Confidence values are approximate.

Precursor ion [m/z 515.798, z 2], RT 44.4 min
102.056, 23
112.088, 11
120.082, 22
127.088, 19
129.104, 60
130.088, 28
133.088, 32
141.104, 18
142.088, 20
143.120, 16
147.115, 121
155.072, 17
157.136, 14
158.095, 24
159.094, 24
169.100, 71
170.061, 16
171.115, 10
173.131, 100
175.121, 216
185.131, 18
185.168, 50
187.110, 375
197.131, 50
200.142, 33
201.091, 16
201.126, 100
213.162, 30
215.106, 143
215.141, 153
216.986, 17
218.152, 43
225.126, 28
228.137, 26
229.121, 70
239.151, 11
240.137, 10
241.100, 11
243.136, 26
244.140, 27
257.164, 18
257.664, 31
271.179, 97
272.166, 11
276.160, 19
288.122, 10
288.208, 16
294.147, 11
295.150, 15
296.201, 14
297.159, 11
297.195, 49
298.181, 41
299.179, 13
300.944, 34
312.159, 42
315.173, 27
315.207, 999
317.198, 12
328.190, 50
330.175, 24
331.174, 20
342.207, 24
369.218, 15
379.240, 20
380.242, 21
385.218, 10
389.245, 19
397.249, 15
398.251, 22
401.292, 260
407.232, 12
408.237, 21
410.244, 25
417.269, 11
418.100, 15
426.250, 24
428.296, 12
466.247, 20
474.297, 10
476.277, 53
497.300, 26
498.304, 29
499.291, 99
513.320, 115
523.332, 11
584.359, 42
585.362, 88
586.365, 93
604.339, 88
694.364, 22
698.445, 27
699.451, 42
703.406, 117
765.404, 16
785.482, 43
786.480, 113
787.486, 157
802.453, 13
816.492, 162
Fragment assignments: 147.12: y1, 276.16: y2, 389.25: y3, 476.28: y4, 604.34: y5, 703.41: y6, 816.49: y7, 215.11: b2, 328.19: b3, 129.10: y1-H2O, 130.09: y1-NH3, 187.11: a2, 297.16: internal VQS-H2O, 315.17: internal VQS, 102.06: immonium E
Candidates: {"DVLVQSLEK": "secure"}
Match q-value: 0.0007; Order not shown by the fragments: D1-V2

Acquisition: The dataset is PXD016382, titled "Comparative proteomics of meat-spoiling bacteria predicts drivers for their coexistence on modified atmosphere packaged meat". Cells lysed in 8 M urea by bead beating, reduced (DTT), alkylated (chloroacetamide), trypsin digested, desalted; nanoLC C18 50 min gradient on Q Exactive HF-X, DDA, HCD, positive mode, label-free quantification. Proteolytic enzyme: trypsin. The mass spectrometer used was Q Exactive HF-X, with HCD as the fragmentation method.